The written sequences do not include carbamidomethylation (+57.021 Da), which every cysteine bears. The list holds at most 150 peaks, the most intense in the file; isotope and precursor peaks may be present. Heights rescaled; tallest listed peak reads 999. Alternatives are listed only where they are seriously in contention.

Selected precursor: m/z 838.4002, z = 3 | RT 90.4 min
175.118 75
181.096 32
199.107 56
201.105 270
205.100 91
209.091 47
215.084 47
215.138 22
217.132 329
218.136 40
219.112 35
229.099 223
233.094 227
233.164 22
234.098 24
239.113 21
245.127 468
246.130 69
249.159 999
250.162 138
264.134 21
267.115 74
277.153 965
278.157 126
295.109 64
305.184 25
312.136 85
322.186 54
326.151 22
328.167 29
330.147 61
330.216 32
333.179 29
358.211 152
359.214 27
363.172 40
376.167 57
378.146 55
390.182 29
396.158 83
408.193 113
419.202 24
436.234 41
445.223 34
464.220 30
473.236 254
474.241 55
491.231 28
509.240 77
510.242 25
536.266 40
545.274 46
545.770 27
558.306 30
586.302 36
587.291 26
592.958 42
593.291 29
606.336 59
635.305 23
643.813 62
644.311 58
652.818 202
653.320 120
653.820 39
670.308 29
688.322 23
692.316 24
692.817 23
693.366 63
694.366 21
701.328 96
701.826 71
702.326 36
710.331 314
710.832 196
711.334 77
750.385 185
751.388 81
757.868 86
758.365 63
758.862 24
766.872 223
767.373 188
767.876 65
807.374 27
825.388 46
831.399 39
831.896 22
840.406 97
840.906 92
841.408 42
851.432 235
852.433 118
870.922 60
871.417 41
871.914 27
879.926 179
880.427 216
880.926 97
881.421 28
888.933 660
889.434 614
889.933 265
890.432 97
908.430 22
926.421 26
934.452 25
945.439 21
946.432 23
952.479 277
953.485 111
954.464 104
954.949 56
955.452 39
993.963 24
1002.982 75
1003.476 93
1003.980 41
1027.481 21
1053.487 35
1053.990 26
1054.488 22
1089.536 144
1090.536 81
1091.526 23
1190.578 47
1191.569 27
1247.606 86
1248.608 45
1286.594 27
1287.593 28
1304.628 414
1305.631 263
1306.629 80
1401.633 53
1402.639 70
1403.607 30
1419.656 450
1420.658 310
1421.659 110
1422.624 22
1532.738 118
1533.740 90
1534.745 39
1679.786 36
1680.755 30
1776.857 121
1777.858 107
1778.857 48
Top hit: LYMTPMPFLN[+0.9840]GGTHTTGSGLNFR
Match probability: 99%
Calculated monoisotopic mass: 2512.1879 Da
Bonds covered: 18 of 22
Taxon: Nitrospira moscoviensis
Order taken from the database: L1-Y2, P5-M6, G19-N21
Ion assignments: 249.159 -> a(2), 277.153 -> b(2), 888.933 -> y(17)++, 889.434 -> y(17)++ M+1, 245.127 -> int PF, 1419.656 -> y(14), 1304.628 -> y(13), 217.132 -> int PF-CO, 710.331 -> y(14)++, 1420.658 -> y(14) M+1, 952.479 -> y(9), 201.105 -> int PM-CO, 889.933 -> y(17)++ M+2, 1305.631 -> y(13) M+1, 473.236 -> int PFLN[+0.9840], 851.432 -> y(8), 233.094 -> int MT, 229.099 -> int PM, 766.872 -> y(15)++, 880.427 -> y(17)-NH3++, 652.818 -> y(13)++, 710.832 -> y(14)++ M+1, 767.373 -> y(15)++ M+1, 750.385 -> y(7), 879.926 -> y(17)-H2O++, 358.211 -> int PFL, 1089.536 -> y(10), 250.162 -> a(2) M+1, 278.157 -> b(2) M+1, 1776.857 -> y(17), 653.320 -> y(13)++ M+1, 1532.738 -> y(15), 852.433 -> y(8) M+1, 408.193 -> b(3), 953.485 -> y(9) M+1, 1421.659 -> y(14) M+2, 1777.858 -> y(17) M+1, 880.926 -> y(17)-NH3++ M+1, 890.432 -> y(17)++ M+3, 840.406 -> y(16)++, 701.328 -> y(14)-H2O++, 1003.476 -> y(19)++ M+1, 840.906 -> y(16)++ M+1, 205.100 -> int MT-CO, 1533.740 -> y(15) M+1, 1247.606 -> y(12), 757.868 -> y(15)-H2O++, 312.136 -> int MTP-H2O, 396.158 -> int YMT, 751.388 -> y(7) M+1, 1090.536 -> y(10) M+1, 1306.629 -> y(13) M+2, 509.240 -> b(4), 711.334 -> y(14)++ M+2, 1002.982 -> y(19)++, 175.118 -> y(1), 267.115 -> int YM-CO, 701.826 -> y(14)-H2O++ M+1, 1402.639 -> y(14)-NH3, 246.130 -> int PF M+1, 767.876 -> y(15)++ M+2, 295.109 -> int YM, 693.366 -> y(6), 758.365 -> y(15)-H2O++ M+1, 643.813 -> y(13)-H2O++, 330.147 -> int MTP, 606.336 -> y(5), 644.311 -> y(13)-H2O++ M+1, 376.167 -> int MPF, 199.107 -> int TP, 378.146 -> int YMT-H2O, 474.241 -> int PFLN[+0.9840] M+1, 322.186 -> y(2), 1401.633 -> y(14)-H2O, 1778.857 -> y(17) M+2, 1190.578 -> y(11), 215.084 -> int MT-H2O, 545.274 -> y(10)++, 1248.608 -> y(12) M+1, 841.408 -> y(16)++ M+2, 1003.980 -> y(19)++ M+2, 536.266 -> y(10)-H2O++, 218.136 -> int PF-CO M+1, 831.399 -> y(16)-H2O++, 1534.745 -> y(15) M+2, 653.820 -> y(13)++ M+2, 586.302 -> int PMPFL, 702.326 -> y(14)-H2O++ M+2, 181.096 -> int TP-H2O, 390.182 -> b(3)-H2O, 1287.593 -> y(13)-NH3, 491.231 -> b(4)-H2O, 881.421 -> y(17)-NH3++ M+2, 359.214 -> int PFL M+1, 510.242 -> b(4) M+1, 234.098 -> int MT M+1, 419.202 -> y(3)-NH3, 758.862 -> y(15)-H2O++ M+2, 831.896 -> y(16)-H2O++ M+1, 326.151 -> int PMP, 239.113 -> int TH, 694.366 -> y(6) M+1

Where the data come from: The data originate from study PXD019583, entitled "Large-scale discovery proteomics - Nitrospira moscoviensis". The sample comes from Nitrospira moscoviensis. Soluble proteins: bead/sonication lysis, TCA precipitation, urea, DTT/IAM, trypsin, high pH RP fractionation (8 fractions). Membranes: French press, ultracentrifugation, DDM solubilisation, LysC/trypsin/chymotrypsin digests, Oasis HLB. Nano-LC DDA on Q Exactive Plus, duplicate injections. Protease for the digest: trypsin.